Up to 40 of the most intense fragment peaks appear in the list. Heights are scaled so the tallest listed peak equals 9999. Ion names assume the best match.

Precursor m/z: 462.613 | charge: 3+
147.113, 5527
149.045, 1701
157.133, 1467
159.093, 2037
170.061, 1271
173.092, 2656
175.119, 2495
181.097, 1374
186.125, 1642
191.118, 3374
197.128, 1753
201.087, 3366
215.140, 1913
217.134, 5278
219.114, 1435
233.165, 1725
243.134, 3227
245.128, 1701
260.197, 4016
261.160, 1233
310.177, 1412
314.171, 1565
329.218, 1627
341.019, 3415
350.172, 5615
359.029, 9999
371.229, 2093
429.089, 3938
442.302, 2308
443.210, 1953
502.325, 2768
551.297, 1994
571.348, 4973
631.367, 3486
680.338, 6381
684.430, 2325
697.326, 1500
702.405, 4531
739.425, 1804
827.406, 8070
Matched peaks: y1 147.113; b5 571.348; y6 702.405; y2 260.197; y5 631.367; y4 502.325; b6 684.430; b4 442.302; y3-H2O 371.229; b3 329.218; internal ELA 314.171
Sequence: KSLIELAELEIK
Chance of being right: 0.99
Modifications: none
Chemical formula: C63H112N14O20
Intensity explained: 29%
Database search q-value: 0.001
Precursor neutral mass: 1384.817 Da

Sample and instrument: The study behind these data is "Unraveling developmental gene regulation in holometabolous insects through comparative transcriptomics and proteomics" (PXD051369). Biological source: Bombyx mori. Experimental condition: material: whole animal; time: egg, freshly laid (white); stage: egg. Enzyme: trypsin. The instrument in this experiment was Orbitrap Exploris 480; ions were fragmented by HCD.